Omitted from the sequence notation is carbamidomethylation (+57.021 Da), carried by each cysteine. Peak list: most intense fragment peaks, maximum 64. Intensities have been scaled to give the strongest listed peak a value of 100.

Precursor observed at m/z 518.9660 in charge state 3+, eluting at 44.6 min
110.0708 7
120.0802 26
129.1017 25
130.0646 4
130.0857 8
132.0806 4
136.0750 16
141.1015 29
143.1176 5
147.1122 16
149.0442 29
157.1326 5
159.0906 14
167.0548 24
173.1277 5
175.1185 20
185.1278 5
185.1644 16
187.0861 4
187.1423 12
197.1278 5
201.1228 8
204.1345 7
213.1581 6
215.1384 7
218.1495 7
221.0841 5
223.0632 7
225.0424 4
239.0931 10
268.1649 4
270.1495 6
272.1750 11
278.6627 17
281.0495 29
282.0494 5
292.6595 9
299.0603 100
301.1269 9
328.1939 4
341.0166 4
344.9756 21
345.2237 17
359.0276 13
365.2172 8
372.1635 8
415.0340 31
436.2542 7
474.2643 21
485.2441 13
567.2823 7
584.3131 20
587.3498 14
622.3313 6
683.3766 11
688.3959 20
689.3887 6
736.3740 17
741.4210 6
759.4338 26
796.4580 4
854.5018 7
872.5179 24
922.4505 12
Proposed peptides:
- NKQNVVLATIEGLR 0.90
Elemental formula: C67H119N21O21
Monoisotopic mass: 1553.8889 Da
Precursor error: -8.2 ppm
Bonds covered: 9 of 13
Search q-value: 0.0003
Measured neutral mass: 1553.876 Da
Stretches of unproven order: N1-N4, G12-L13
Assigned peaks:
  175.1185 y1
  345.2237 y3
  474.2643 y4
  587.3498 y5
  688.3959 y6
  759.4338 y7
  872.5179 y8
  485.2441 b4
  584.3131 b5
  292.6595 b5^2
  683.3766 b6
  796.4580 b7
  328.1939 y3-NH3
  741.4210 y7-H2O
  854.5018 y8-H2O
  567.2823 b5-NH3

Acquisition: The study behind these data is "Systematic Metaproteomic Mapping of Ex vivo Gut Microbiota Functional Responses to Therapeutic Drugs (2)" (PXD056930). The study tests how 312 therapeutic compounds affect the metaproteomes of six ex vivo cultured human gut microbiota, looking at functional redundancy and antimicrobial resistance proteins. This deposit holds two label-free runs from the drug-screen plates. Conditions of this sample: organism: human gut metagenome; material: feces (ex vivo cultured gut microbiota). The protease used was trypsin. Instrument used: Orbitrap Exploris 480. Fragmentation used: HCD.